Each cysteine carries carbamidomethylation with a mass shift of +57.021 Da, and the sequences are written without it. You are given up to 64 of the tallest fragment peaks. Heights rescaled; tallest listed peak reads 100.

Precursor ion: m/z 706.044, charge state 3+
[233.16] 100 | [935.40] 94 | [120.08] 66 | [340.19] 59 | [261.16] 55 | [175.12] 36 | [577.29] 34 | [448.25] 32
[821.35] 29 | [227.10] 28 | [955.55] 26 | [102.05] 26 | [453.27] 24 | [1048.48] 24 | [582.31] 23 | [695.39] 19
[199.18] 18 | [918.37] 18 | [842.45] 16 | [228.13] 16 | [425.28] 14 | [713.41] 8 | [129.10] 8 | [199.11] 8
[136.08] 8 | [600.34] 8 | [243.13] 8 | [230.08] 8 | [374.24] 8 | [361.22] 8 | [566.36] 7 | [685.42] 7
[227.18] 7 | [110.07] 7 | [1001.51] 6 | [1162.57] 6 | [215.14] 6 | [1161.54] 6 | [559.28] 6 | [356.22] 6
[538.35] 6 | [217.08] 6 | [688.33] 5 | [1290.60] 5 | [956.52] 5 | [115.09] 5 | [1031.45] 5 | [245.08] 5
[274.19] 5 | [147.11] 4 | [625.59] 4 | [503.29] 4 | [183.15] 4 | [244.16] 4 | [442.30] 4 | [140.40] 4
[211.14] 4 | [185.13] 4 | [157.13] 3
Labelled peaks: 175.12 is y1 | 274.19 is y2 | 361.22 is y3 | 448.25 is y4 | 577.29 is y5 | 821.35 is y7 | 935.40 is y8 | 1048.48 is y9 | 1290.60 is y11 | 261.16 is b2 | 374.24 is b3 | 600.34 is b5 | 713.41 is b6 | 955.55 is b8 | 559.28 is y5-H2O | 688.33 is y6-H2O | 918.37 is y8-NH3 | 1031.45 is y9-NH3 | 695.39 is b6-H2O | 233.16 is a2 | 685.42 is a6 | 183.15 is internal LP-CO | 199.11 is internal PE-CO | 199.18 is internal IL-CO | 211.14 is internal LP | 215.14 is internal EL-CO | 217.08 is internal ES | 227.10 is internal PE | 227.18 is internal IL | 228.13 is internal LN | 230.08 is internal ND | 243.13 is internal EL | 245.08 is internal DE | 340.19 is internal LPE | 356.22 is internal ELI | 453.27 is internal ILPE | 582.31 is internal PELIE | 102.05 is imm E | 120.08 is imm F
Suggested sequence: FILPELIELLNDEESSVR
Match confidence: almost certain
Also possible: none
Molecular formula: C95H154N22O32
Intensity explained: 87%
Bonds covered: 14 of 17
Source protein: TOG domain-containing protein (TRIADDRAFT_51742, B3RKS0)
Order not shown by the fragments: F1-I2, P4-E5, D12-E13

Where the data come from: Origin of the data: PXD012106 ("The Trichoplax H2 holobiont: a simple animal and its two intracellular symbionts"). Organism of origin: Trichoplax sp. H2. Conditions of this sample: material: whole animals. Proteins were subjected to digestion with trypsin. Mass spectrometer: Q Exactive. Fragmentation method: HCD.